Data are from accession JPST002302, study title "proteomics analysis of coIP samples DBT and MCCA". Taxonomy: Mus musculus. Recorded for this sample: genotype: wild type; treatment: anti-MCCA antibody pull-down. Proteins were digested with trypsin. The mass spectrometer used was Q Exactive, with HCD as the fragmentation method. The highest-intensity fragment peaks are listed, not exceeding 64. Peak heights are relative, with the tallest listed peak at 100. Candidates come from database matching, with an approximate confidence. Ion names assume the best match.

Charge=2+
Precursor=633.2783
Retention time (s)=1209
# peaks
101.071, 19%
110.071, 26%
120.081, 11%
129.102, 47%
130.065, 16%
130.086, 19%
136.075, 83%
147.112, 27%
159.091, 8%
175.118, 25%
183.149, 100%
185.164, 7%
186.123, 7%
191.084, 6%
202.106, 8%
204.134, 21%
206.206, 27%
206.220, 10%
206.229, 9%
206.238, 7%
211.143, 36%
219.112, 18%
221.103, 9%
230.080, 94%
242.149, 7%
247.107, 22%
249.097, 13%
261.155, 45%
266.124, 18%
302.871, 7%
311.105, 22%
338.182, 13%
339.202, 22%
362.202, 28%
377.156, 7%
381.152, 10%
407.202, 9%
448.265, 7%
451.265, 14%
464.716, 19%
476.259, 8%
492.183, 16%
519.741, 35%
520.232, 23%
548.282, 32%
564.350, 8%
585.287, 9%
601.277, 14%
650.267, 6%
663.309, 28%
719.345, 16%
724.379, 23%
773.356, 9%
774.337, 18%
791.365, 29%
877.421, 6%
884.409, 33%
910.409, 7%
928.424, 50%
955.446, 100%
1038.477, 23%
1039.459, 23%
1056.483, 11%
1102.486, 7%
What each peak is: 175.118 (y1 +R), 338.182 (y2 +Y), 451.265 (y3 +L), 564.350 (y4 +L), 724.379 (y5 +C[Carbamidomethyl]), 884.409 (y6 +C[Carbamidomethyl]), 955.446 (y7 +A), 1102.486 (y8 +M[Oxidation]), 311.105 (b2 +YM[Oxidation]), 1038.477 (y8-CH4SO), 247.107 (b2-CH4SO), 601.277 (precursor-CH4SO++), 136.075 (Y immonium)
Best candidate: YM[Oxidation]AC[Carbamidomethyl]C[Carbamidomethyl]LLYR [almost certain]
Modified residues: oxidation on M2, carbamidomethylation on C4 and carbamidomethylation on C5 | Precursor mass error: +1.4 ppm | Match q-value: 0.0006 | Measured neutral mass: 1264.542 Da | Stretches of unproven order: none